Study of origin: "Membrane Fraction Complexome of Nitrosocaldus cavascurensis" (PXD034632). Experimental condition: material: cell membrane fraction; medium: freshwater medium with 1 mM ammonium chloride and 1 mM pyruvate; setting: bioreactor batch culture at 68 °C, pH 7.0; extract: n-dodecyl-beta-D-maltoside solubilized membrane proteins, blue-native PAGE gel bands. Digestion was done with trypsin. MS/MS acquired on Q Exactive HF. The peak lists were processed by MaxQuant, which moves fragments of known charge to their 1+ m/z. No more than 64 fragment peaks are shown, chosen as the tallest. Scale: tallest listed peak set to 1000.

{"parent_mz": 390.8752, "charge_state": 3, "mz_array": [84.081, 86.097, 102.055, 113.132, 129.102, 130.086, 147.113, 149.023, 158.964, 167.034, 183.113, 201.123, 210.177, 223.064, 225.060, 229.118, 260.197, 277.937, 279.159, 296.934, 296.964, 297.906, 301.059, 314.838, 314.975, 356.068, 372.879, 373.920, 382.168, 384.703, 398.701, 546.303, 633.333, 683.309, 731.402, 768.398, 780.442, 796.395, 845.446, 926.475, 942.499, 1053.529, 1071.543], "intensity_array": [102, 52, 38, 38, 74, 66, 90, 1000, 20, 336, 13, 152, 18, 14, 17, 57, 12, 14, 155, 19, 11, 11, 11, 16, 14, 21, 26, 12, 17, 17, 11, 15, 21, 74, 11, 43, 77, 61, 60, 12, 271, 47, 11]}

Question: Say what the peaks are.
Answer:
m/z 147.113: y1 +K
m/z 260.197: y2 +L
m/z 731.402: y6
m/z 845.446: y7 +N
m/z 942.499: y8 +P
m/z 314.838: y8^3
m/z 1071.543: y9 +E
m/z 229.118: b2 +VE
m/z 129.102: y1-18
m/z 130.086: y1-17
m/z 1053.529: y9-18
m/z 201.123: a2
m/z 683.309: int PNDREA
m/z 84.081: immonium K-17
m/z 86.097: immonium L/I
m/z 102.055: immonium E

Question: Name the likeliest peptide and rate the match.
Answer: VEPNDREALK
Reliability: confident, 99%